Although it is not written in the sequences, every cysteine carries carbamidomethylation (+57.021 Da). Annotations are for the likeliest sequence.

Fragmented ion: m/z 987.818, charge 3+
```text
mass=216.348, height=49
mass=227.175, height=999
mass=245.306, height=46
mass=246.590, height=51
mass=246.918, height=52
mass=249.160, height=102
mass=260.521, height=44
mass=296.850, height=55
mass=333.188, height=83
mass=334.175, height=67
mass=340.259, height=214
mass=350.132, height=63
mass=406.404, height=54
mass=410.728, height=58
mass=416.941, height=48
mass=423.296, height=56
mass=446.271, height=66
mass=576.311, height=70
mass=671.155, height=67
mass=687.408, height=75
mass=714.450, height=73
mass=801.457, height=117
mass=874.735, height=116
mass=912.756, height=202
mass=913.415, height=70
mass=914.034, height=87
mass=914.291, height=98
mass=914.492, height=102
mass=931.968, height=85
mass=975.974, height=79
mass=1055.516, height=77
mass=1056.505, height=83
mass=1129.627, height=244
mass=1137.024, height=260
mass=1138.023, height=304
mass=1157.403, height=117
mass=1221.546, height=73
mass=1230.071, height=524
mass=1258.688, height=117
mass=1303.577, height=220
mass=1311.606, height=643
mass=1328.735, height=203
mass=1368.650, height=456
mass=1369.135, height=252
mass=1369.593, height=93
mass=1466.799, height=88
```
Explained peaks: b2 227.175, y3 333.188, int(IYG) 334.175, b3 340.259, int(YGE) 350.132, y4 446.271, y6 687.408, y7 801.457, y22^3+ 874.735, y16^2+ 931.968, y18^2+ 1055.516, y10 1129.627, y19^2+ 1137.024, b19^2+ 1138.023, y21-NH3^2+ 1221.546, y21^2+ 1230.071, y22^2+ 1311.606, y12 1328.735
Peptide: LLIYGEYCSHMEHAQNTLNQLLASR
Confidence in the match: secure, 99%
Modified residues: only the fixed ones
Elemental formula: C128H201N37O40S2
Calculated monoisotopic mass: 2960.4273 Da
Backbone bonds with an ion: 12 of 24
From protein: Guanine nucleotide exchange factor VAV2 (VAV2, P52735)
Precursor neutral mass: 2960.432 Da
Order taken from the database: G5-E6, C8-S9, H10-H13, A14-Q15, N16-L18, Q20-L21, A23-R25

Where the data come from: Material from Homo sapiens was analysed. Experimental condition: material: cells; genotype: EGFR S1039A; extract: EGFR immunoprecipitate; method: AP-MS, Q Exactive. Protease used: trypsin. The experiment used HCD for fragmentation.